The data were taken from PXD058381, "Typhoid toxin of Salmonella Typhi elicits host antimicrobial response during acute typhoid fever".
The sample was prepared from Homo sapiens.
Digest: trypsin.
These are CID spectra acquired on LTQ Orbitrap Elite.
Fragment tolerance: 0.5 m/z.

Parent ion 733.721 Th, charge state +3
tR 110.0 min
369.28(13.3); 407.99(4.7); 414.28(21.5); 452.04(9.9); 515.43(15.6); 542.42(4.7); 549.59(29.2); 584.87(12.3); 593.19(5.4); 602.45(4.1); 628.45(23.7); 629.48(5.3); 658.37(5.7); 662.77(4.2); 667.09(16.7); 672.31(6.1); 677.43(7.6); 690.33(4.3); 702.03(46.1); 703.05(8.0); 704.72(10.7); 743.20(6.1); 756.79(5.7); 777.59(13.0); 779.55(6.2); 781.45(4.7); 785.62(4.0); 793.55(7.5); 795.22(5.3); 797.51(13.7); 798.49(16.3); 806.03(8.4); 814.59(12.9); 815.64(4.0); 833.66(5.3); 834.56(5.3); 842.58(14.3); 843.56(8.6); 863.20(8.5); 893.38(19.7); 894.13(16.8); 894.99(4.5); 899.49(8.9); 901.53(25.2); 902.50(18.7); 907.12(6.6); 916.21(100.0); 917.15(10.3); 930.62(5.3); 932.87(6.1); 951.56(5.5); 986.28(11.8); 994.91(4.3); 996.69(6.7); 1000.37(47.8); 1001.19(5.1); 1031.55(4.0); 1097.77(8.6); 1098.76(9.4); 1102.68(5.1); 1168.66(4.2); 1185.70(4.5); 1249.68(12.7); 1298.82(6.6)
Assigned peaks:
- y4, 414.28
- y5, 515.43
- y6, 628.45
- y7, 814.59
- y7(2+), 407.99
- y8, 901.53
- y10, 1097.77
- y10(2+), 549.59
- y11, 1168.66
- y11(2+), 584.87
- y12(2+), 658.37
- y13(2+), 702.03
- y16(2+), 916.21
- y17(2+), 951.56
- y18(2+), 1000.37
- b4, 369.28
- b7, 797.51
- b9, 1031.55
- b10, 1102.68
- b16(2+), 893.38
- y16-H2O(2+), 907.12
- b7-H2O, 779.55
- b14-H2O(2+), 777.59
- y6 iso1, 629.48
- y7 iso1, 815.64
- y8 iso1, 902.50
Match: SLPAPW[+31.9898]LSM[+15.9949]APVSWITPGLK
Assignment confidence: strong
Chemical formula: C103H159N23O28S; Theoretical neutral mass: 2198.1446 Da; Explained intensity: 62%; Bond coverage: 12 of 19; Protein: Alpha-1B-glycoprotein (A1BG, P04217); Position in protein: 115-134; Protein's organism: Homo sapiens; Neutral mass: 2198.141 Da; Order taken from the database: S1-L2, P5-L7, P11-V12, P17-K20